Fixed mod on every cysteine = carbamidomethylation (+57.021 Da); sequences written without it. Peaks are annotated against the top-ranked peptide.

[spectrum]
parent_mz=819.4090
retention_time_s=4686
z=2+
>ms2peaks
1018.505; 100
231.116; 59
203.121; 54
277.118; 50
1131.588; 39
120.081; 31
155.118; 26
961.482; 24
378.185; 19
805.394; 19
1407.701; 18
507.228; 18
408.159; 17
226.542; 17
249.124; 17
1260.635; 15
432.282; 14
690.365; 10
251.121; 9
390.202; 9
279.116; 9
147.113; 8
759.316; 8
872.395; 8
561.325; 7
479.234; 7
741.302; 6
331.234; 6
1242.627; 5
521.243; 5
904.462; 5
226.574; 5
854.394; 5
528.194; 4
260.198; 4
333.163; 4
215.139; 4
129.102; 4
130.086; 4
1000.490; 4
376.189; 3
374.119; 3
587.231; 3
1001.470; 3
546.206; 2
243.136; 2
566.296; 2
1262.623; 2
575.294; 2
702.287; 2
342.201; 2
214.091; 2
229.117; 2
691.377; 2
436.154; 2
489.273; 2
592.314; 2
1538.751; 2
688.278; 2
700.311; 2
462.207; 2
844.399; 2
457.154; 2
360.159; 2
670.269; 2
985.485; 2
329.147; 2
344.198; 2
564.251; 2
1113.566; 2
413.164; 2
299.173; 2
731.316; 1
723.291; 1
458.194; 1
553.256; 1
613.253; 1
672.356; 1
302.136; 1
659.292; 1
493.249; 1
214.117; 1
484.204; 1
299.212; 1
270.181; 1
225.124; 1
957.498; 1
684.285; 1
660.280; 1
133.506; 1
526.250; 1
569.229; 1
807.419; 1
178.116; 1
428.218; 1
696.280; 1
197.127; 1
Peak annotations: 120.08: F immonium; 129.10: y1-H2O; 130.09: y1-NH3; 147.11: y1; 203.12: a2; 214.12: int(GGV); 215.14: int(EI-CO); 225.12: int(EI-H2O); 231.12: b2; 243.14: int(EI); 249.12: int(FE-CO); 251.12: int(MF-CO); 260.20: y2; 277.12: int(FE); 279.12: int(MF); 302.14: int(ETA); 329.15: int(GGVD); 331.23: y3; 374.12: int(DEE); 378.19: b3; 390.20: int(FEI); 408.16: int(MFE); 432.28: y4; 479.23: a4; 507.23: b4; 521.24: int(MFEI); 561.33: y5; 566.30: y11 2+; 672.36: y6-H2O; 690.37: y6; 805.39: y7; 904.46: y8; 961.48: y9; 1000.49: y10-H2O; 1001.47: y10-NH3; 1018.51: y10; 1131.59: y11; 1242.63: y12-H2O; 1260.64: y12; 1407.70: y13; 1538.75: y14
Candidates, best first:
* VMFEIGGVDEETAIK (high)
Elemental formula: C72H116N16O25S
Matched intensity: 79%
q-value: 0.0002
Protein: Large ribosomal subunit protein uL16 (rplP, H9UD90)
Position in protein: 102-116
Taxon: Fervidobacterium pennivorans
Measured neutral mass: 1636.803 Da
Order taken from the database: none

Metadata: The sample originates from Fervidobacterium pennivorans DSM 9078. Recorded for this sample: strain: DSM 9078; genome: CP003260. The protein sample was treated with trypsin for digestion. Mass spectrometer used: Orbitrap Exploris 480.